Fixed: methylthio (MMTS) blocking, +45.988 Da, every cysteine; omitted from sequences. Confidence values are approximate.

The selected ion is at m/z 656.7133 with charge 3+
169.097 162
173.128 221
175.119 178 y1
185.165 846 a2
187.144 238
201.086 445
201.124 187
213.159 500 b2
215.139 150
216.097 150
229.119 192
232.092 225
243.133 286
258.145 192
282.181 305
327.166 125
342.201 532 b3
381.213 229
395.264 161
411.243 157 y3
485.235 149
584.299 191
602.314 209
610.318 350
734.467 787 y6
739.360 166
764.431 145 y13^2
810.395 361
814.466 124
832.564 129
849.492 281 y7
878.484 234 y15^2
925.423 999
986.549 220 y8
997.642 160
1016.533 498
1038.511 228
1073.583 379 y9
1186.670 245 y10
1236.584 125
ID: VLEVLEVLSHDPIIHVR
Assignment confidence: 0.99
Chemical formula: C90H150N24O25
Share of listed intensity explained: 39%
From protein: Ribosome biogenesis protein MAK21 (MAK21, Q12176)
Protein's organism: Saccharomyces cerevisiae
Order taken from the database: V1-L2, L5-V7, P12-I14, H15-V16

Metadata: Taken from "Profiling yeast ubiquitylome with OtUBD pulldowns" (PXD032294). Origin (species): Saccharomyces cerevisiae. Recorded for this sample: material: whole cell lysate, affinity pulldown eluate; medium: YPD; time: mid-exponential phase. Cleaved with trypsin. Mass spectrometer: Q Exactive.